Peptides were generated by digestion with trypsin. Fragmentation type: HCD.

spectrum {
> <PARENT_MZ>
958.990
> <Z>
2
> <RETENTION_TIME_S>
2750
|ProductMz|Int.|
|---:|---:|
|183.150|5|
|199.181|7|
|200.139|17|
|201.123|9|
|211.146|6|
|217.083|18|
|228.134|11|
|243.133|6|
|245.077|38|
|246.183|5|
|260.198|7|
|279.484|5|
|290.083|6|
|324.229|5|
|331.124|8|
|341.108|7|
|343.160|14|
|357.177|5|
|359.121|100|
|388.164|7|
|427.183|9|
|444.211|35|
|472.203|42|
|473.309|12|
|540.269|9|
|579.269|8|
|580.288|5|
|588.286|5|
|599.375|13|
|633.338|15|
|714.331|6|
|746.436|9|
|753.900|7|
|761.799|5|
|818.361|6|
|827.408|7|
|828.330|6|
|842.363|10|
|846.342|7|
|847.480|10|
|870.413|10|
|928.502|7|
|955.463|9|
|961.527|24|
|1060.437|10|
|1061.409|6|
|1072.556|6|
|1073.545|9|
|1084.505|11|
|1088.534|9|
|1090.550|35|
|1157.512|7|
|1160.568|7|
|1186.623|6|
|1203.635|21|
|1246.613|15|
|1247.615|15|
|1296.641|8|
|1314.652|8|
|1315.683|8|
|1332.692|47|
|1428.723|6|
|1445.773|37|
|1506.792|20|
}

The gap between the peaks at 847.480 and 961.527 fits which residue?
Gap of 114.047 observed, consistent with residue mass 114.043 for asparagine (N).

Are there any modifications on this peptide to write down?
Yes. Modification entry: carbamidomethylation on C12.

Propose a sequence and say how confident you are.
DENIIELENTIC[+57.0215]NLVK (0.99)

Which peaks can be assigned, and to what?
246.183 is y2 | 473.309 is y4 | 633.338 is y5 | 746.436 is y6 | 847.480 is y7 | 961.527 is y8 | 1090.550 is y9 | 1203.635 is y10 | 1332.692 is y11 | 1445.773 is y12 | 245.077 is b2 | 359.121 is b3 | 472.203 is b4 | 714.331 is b6 | 827.408 is b7 | 1072.556 is y9-H2O | 1073.545 is y9-NH3 | 1186.623 is y10-NH3 | 1314.652 is y11-H2O | 1428.723 is y12-NH3 | 341.108 is b3-H2O | 217.083 is a2 | 331.124 is a3 | 444.211 is a4 | 200.139 is internal NI-CO | 228.134 is internal NI | 243.133 is internal IE | 357.177 is internal ENI | 388.164 is internal IC[+57.0215]N

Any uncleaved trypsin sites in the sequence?
Missed cleavages: none.

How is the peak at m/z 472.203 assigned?
The peak at m/z 472.203 comes from b4, that is, the first 4 residues (DENI), charge 1+.

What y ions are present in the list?
y2, y4, y5, y6, y7, y8, y9, y10, y11 and y12.

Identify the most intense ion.
Ion: b3. m/z: 359.121. Corresponds to the first 3 residues (DEN), charge 1+.